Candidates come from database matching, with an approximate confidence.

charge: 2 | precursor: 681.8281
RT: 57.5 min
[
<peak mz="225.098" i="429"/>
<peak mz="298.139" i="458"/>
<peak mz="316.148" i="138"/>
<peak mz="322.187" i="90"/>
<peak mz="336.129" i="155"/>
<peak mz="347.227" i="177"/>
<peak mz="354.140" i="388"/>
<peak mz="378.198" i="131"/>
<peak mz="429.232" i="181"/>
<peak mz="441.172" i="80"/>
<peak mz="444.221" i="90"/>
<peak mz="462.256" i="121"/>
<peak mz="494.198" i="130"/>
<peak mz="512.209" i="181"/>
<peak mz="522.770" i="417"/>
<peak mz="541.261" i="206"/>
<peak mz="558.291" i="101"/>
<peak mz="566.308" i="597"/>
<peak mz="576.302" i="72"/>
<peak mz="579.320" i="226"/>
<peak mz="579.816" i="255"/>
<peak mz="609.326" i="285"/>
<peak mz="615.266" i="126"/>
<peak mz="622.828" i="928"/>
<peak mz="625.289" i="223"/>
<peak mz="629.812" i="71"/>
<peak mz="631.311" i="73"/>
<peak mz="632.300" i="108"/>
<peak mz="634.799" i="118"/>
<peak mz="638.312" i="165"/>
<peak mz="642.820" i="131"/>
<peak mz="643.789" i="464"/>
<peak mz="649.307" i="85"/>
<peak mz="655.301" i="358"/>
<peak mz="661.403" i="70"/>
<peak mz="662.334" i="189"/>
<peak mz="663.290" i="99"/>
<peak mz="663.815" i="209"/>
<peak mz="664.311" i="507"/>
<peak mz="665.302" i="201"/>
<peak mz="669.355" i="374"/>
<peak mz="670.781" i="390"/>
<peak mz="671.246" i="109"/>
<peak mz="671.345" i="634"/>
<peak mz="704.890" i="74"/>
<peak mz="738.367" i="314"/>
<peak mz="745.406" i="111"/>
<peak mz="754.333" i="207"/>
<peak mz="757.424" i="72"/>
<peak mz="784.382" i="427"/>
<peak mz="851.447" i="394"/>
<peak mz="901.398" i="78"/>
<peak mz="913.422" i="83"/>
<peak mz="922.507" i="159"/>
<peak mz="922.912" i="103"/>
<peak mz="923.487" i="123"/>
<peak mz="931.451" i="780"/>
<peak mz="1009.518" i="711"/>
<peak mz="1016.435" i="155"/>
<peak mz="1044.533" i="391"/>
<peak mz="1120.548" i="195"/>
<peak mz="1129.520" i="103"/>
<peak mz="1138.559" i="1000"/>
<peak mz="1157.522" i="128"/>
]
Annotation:
  347.23 y_3
  462.26 y_4
  609.33 y_5
  738.37 y_6
  851.45 y_7
  1009.52 y_9
  1138.56 y_10
  638.31 y_11^2+
  225.10 b_2
  354.14 b_3
  441.17 b_4
  512.21 b_5
  625.29 b_6
  754.33 b_7
  901.40 b_8
  1016.44 b_9
  1129.52 b_10
  1120.55 y_10-H2O
  336.13 b_3-H2O
  494.20 b_5-H2O
  298.14 int(DLS-H2O)
  316.15 int(DLS)
Candidate: SHESALEFDLSK (high)
Error: -3.4 ppm | Explained intensity: 38% | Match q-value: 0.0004

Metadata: The protein sample was treated with trypsin for digestion. Fragment spectra were generated by CID and measured on LTQ Orbitrap Velos.